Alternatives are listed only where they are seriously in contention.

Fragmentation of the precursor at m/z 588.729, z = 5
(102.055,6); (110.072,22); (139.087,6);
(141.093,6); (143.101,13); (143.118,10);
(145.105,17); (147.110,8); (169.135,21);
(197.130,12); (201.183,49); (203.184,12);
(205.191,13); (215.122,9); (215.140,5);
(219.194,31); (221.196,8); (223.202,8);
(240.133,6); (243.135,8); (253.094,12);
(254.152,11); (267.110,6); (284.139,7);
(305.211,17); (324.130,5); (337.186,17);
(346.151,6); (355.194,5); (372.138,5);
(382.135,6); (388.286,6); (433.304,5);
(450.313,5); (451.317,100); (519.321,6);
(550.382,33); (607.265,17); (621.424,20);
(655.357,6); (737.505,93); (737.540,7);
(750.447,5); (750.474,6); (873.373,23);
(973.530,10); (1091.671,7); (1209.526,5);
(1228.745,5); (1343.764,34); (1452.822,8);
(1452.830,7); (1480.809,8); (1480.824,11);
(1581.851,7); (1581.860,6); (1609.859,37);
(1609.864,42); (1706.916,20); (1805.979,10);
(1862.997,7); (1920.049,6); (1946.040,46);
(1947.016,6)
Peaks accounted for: 451.317 y1 +K[iTRAQ8plex], 550.382 y2 +V, 621.424 y3 +A, 750.474 y4 +E, 1920.049 y15, 737.505 b1 +[iTRAQ8plex]-K[iTRAQ8plex], 1091.671 b4 +PWA, 1228.745 b5 +H, 1343.764 b6 +D, 1480.824 b7 +H, 1609.864 b8 +E, 1706.916 b9 +P, 1805.979 b10 +V, 1862.997 b11 +G, 655.357 b12^3+ +T, 433.304 y1-H2O, 1946.040 b12-H2O, 1947.016 b12-NH3, 973.530 b12-H2O^2+, 1452.830 a7, 1581.860 a8, 215.140 int TL, 243.135 int LE, 253.094 int HD, 267.110 int HE, 284.139 int PW, 324.130 int AHD, 355.194 int PVGT, 382.135 int DHE, 607.265 int PWAHD, 102.055 Imm-E, 110.072 Imm-H, 305.211 cleaved tag
Peptide call: [iTRAQ8plex]-K[iTRAQ8plex]PWAHDHEPVGTLLEAVK[iTRAQ8plex]
Confidence in the match: confident, 99%
Mods: an iTRAQ 8-plex tag on the N-terminus, an iTRAQ 8-plex tag on K1 and an iTRAQ 8-plex tag on K18; Monoisotopic mass: 2938.6797 Da; Explained intensity: 61%; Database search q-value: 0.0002; Measured neutral mass: 2938.609 Da; Order taken from the database: P2-W3

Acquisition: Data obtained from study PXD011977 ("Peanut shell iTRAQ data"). Sample source (organism): Arachis hypogaea. Protease for the digest: trypsin. Spectrometer: TripleTOF 5600.